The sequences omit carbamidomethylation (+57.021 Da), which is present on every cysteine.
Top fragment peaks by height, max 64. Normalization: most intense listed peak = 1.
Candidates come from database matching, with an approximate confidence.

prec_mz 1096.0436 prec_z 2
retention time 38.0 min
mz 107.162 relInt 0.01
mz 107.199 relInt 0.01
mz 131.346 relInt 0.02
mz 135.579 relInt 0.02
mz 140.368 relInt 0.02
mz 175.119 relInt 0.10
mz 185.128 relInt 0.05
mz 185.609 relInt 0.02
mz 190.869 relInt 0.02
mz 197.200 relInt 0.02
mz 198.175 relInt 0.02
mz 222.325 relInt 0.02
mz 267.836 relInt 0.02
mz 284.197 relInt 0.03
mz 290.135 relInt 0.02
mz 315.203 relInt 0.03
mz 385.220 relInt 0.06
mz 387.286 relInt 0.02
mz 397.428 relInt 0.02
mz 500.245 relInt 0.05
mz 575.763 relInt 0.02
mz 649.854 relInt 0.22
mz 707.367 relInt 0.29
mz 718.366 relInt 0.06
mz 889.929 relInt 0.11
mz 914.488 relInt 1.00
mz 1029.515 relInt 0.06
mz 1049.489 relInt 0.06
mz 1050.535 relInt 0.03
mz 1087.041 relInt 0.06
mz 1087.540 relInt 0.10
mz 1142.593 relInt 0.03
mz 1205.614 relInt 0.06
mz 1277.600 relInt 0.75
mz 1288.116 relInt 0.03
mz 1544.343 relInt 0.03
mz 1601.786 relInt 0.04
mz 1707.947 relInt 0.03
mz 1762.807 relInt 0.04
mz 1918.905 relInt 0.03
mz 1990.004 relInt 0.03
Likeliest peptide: IAVESYDDRIDPVGACVGVR
Assignment confidence: 99%
Precursor mass error: -0.6 ppm
Explained intensity: 84%
Bond coverage: 11 of 19
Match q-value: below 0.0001
Protein: Transcription termination/antitermination protein NusA (nusA, A0A0H5AZ70)
Location: 245-264
Order taken from the database: I1-A2, S5-D7, P12-V13, G14-A15, C16-V19
Ions assigned:
  914.488 y9+
  1277.600 b11+
  707.367 y13++
  649.854 y12++
  889.929 y16++
  175.119 y1+
  1087.540 parent-NH3++
  385.220 int(DRI)
  1029.515 y10+
  1049.489 b9+
  718.366 y7+
  1087.041 parent-H2O++
  500.245 int(DDRI)
  185.128 b2+
  1601.786 b15+
  1142.593 y11+
  284.197 b3+

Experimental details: Sample source (organism): Prevotella intermedia ATCC 25611 = DSM 20706. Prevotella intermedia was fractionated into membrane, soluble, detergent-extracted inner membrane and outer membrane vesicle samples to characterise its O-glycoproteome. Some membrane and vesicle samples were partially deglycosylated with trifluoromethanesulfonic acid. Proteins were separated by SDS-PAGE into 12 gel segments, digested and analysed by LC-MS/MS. Sample details: strain: ATCC 25611. The peptides result from digestion with trypsin. Data were collected on Orbitrap Fusion Lumos.